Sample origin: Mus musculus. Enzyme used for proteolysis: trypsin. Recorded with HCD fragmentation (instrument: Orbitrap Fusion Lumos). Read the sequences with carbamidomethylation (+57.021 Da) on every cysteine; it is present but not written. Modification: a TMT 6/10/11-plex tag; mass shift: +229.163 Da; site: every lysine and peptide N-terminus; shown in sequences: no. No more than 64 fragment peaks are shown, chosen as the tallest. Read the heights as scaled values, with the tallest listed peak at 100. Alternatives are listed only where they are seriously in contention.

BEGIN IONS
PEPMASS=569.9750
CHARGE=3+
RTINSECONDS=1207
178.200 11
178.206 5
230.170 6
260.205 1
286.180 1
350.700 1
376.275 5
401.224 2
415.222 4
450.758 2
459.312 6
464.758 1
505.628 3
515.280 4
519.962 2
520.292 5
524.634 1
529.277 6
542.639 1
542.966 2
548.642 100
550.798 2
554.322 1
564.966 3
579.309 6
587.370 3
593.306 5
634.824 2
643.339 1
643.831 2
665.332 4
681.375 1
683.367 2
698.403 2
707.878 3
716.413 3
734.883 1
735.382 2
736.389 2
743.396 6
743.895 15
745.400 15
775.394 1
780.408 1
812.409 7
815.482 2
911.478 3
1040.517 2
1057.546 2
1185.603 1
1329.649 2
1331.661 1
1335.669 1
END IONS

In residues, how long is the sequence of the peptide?
The peptide has 10 residues.

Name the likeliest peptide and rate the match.
GQREEVEQM[+15.9949]K
Confidence: high

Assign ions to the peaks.
y(1) (376.275); y(4) (780.408); b(3)²⁺ (286.180); b(4)²⁺ (350.700); b(5)²⁺ (415.222); b(6)²⁺ (464.758); b(7) (1057.546); b(7)²⁺ (529.277); b(8) (1185.603); b(8)²⁺ (593.306); y(2)-CH4SO (459.312); y(3)-CH4SO (587.370); y(4)-CH4SO (716.413); y(5)-CH4SO (815.482); b(3)-NH3 (554.322); b(4)-NH3 (683.367); b(5)-NH3 (812.409); b(6)-NH3 (911.478); b(7)-NH3 (1040.517); precursor-CH4SO³⁺ (548.642); cleaved tag (230.170)